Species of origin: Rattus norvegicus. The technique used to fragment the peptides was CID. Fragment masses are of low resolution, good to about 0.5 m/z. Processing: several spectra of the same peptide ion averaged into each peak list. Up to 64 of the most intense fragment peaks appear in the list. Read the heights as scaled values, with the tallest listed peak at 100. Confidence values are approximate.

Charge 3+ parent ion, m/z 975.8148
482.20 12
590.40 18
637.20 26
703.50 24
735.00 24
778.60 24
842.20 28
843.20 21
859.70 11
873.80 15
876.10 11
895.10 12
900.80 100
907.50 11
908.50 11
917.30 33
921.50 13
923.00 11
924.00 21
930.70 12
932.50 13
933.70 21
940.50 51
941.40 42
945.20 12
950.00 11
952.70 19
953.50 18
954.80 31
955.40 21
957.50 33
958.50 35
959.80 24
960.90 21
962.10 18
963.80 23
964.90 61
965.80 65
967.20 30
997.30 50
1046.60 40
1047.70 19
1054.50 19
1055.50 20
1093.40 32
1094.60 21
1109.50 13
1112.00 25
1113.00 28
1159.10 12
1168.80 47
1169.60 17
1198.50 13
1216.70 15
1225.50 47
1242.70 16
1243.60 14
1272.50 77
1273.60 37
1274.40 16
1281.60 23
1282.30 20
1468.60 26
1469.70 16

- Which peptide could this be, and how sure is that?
  LLHLLLDDLPVKPYSDGEGGMEDENR
Posterior probability: 99%
Alternatives: none

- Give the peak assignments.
  y8 907.50; y10 +GE 1093.40; y14++ 778.60; y15++ +K 842.20; y17++ +PV 940.50; y18++ +L 997.30; y19++ +D 1054.50; y20++ +D 1112.00; y21++ +L 1168.80; y22++ +L 1225.50; y23++ +L 1281.60; y24+++ +H 900.80; b5 590.40; b6 +L 703.50; b8 +DD 933.70; b9 +L 1046.60; b11 +PV 1242.70; b15++ 859.70; b16++ +D 917.30; b9 isotope 1047.70; y10 isotope 1094.60; b11 isotope 1243.60

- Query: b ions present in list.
  b5, b6, b8, b9, b11, b15 and b16.